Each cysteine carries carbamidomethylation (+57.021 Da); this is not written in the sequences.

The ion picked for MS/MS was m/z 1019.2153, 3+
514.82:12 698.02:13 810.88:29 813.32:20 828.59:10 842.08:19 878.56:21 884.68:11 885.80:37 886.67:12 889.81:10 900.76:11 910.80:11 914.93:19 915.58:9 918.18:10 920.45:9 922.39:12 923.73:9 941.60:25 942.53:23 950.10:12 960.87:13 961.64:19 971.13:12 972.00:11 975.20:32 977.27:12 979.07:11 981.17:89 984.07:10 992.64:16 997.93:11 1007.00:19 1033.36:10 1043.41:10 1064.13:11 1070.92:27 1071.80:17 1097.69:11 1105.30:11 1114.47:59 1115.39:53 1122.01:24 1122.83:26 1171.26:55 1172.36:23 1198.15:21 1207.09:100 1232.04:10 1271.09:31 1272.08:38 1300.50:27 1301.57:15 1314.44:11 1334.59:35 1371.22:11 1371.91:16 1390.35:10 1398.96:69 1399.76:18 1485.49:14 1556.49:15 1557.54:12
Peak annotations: [(698.02, "b7-17"), (813.32, "y7"), (878.56, "b17^2"), (885.80, "y24^3"), (889.81, "b25^3"), (914.93, "y16^2"), (941.60, "y8"), (981.17, "y27^3"), (1007.00, "y18^2"), (1043.41, "b10"), (1070.92, "y19^2"), (1114.47, "y20^2 or b11"), (1122.01, "b21^2"), (1171.26, "y21^2"), (1207.09, "y22^2"), (1271.09, "y23^2"), (1300.50, "y11"), (1301.57, "y11 iso1"), (1334.59, "b25^2"), (1398.96, "b26^2"), (1485.49, "b14"), (1556.49, "b15"), (1557.54, "b15 iso1")]
Candidate: DGNDLEAISKAIEEAKAETEKPTLIEIK (0.99)
Formula: C132H223N33O49; Calculated monoisotopic mass: 3054.5972 Da; Share of listed intensity explained: 54%; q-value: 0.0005; Taxon: Trichococcus patagoniensis; Measured neutral mass: 3054.624 Da; Order not fixed by the main ion series: G2-D4, I8-S9, A11-I12, K16-A17, E18-E20, P22-I25, I27-K28

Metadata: The sample originates from Trichococcus patagoniensis. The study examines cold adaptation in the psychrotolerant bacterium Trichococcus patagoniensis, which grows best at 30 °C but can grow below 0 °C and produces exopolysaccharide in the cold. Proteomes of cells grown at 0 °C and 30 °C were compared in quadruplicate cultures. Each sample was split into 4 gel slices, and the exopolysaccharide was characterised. Conditions of this sample: strain: DSM 18806T; material: cells; treatment: growth at 30 °C; extract: French press lysate, in-gel tryptic digest; fraction: gel slice a. Digestion protease: trypsin. Instrument and fragmentation method: LTQ Orbitrap, CID. MS2 resolution: low (0.5 m/z tolerance).